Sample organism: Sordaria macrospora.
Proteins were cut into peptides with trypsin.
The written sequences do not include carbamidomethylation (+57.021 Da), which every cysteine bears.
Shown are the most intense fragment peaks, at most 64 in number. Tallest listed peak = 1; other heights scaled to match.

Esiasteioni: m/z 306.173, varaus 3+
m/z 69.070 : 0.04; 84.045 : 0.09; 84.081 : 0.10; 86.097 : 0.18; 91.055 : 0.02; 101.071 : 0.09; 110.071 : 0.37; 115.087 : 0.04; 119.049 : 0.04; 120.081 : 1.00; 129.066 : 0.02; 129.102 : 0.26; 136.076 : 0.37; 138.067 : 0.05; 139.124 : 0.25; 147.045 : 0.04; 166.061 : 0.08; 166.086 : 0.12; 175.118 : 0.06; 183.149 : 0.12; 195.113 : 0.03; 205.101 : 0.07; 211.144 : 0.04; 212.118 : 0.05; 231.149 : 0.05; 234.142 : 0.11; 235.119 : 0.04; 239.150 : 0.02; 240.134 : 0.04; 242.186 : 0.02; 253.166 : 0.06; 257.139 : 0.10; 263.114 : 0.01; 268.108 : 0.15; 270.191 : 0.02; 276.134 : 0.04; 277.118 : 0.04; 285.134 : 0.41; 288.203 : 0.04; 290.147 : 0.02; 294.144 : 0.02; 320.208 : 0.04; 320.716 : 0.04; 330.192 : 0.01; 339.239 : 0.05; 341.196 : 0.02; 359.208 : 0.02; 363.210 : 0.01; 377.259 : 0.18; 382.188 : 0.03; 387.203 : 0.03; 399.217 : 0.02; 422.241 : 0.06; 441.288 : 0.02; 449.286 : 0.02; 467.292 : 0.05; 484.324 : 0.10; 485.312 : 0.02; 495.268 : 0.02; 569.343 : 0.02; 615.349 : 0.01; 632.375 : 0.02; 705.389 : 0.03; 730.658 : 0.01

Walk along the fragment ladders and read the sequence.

Precursor: m/z 306.173; charge: 3+; neutral mass: 915.497 Da.

y ions, from the C-terminus, starting at water plus a proton (19.018):
y1 166.086: +147.068 = F
y2 294.144: +128.058 = Q
y3 422.241: +128.097 = K
y5 632.375: +210.134 = a gap (could be L/I + P, in either order)
MH+ minus the last y ion: 284.13 = a gap (could be F + H, in either order)

Take a proton (1.007) as the start and read the b series from the N-terminus:
b2 285.134: +284.127 = a gap (could be F + H, in either order)
b3 382.188: +97.054 = P
b4 495.268: +113.080 = L/I
What remains between the final b ion and the whole peptide (MH+, less water)? 403.23 = residues not identified by this step

Putting the steps together: [284.127 Da]PLKQF. This is not a full sequence. L = Leu or Ile.

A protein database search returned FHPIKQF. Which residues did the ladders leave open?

Gap 284.127 -> FH (284.127)
Calculated mass 915.497 Da; observed 915.497 Da.

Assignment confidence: probable
Assignments:
84.045,immonium Q-NH3
84.081,immonium K-NH3
86.097,immonium L/I
101.071,immonium Q
110.071,immonium H
120.081,immonium F
166.086,y(1)
183.149,int. PI-CO
211.144,int. PI
235.119,int. HP
242.186,int. IK
257.139,a(2)
276.134,y(2)-H2O
277.118,y(2)-NH3
285.134,b(2)
294.144,y(2)
339.239,int. PIK
382.188,b(3)
422.241,y(3)
495.268,b(4)
615.349,y(5)-NH3
632.375,y(5)